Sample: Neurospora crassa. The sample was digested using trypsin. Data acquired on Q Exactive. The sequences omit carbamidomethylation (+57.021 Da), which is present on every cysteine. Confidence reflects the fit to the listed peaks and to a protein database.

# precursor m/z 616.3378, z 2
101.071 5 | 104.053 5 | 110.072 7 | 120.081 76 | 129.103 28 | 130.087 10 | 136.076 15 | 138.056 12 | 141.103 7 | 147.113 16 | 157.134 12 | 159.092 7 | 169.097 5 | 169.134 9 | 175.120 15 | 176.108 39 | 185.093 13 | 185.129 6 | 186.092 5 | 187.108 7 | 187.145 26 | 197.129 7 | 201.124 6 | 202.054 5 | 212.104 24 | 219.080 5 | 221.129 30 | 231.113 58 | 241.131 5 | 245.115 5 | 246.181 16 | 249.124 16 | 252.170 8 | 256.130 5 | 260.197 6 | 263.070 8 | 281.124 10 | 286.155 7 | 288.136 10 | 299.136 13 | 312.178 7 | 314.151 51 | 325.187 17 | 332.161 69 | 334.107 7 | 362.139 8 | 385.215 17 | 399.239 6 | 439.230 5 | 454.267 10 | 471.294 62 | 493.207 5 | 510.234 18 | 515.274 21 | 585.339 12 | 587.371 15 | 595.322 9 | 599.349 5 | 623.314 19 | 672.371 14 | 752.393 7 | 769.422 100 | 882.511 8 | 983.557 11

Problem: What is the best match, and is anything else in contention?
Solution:
1. FTTLPSNPNIK	0.99

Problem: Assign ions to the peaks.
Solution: {"120.081": "immonium F", "129.103": "y1-H2O", "130.087": "y1-NH3", "147.113": "y1", "185.093": "int. PS", "212.104": "int. NP", "221.129": "a2", "231.113": "b2-H2O", "249.124": "b2", "260.197": "y2", "281.124": "int. PSN-H2O", "299.136": "int. PSN", "325.187": "int. PNI", "332.161": "b3-H2O", "385.215": "y7^2", "439.230": "int. NPNI", "454.267": "y4-NH3", "471.294": "y4", "510.234": "int. PSNPN", "585.339": "y5", "623.314": "int. PSNPNI", "672.371": "y6", "752.393": "y7-NH3", "769.422": "y7", "882.511": "y8", "983.557": "y9"}

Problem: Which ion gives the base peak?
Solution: m/z 769.422 is due to y7, that is, the last 7 residues (PSNPNIK), charge 1+.

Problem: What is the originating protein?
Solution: Uncharacterized protein (NCU04588, Q1K652), residues 20 to 30.

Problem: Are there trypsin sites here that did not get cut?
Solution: No missed sites.